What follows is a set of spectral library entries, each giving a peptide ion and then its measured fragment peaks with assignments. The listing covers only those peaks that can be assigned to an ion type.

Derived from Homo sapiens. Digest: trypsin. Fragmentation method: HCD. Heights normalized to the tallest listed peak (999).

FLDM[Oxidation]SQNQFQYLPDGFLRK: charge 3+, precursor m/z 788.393
120.081 406 F immonium
129.103 25 y1-H2O
136.076 209 Y immonium
201.124 116 internal LD-CO
229.118 34 internal LD
233.166 383 a2
261.160 94 b2
263.069 23 internal DM[Oxidation]
276.135 52 internal QF
292.130 21 internal QY
376.189 90 b3
416.298 33 y3
416.739 180 y7 2+
417.180 28 internal PDGF
620.390 305 y5
735.419 93 y6
832.470 999 y7
852.362 29 b7
920.981 44 y15 2+
945.552 100 y8
980.425 95 b8
1020.014 42 y17-CH4SO 2+
1052.013 134 y17 2+
1108.623 185 y9
1236.664 91 y10
1255.544 37 b10
1383.753 44 y11
Confidence: very high

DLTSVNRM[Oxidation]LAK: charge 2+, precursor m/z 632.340
129.102 161 y1-H2O
130.086 114 y1-NH3
147.113 244 y1
201.123 869 a2
218.149 154 y2
229.118 431 b2
312.157 60 b3-H2O
330.166 134 b3
399.190 105 b4-H2O
458.225 41 b8-H2O 2+
467.230 59 b8 2+
467.765 45 y8 2+
486.284 186 y9-CH4SO 2+
518.284 341 y9 2+
574.827 152 y10 2+
600.340 999 parent-CH4SO 2+
623.334 115 parent-H2O 2+
748.413 130 y6
847.474 88 y7
934.516 216 y8
971.562 126 y9-CH4SO
1035.559 258 y9
Confidence: very high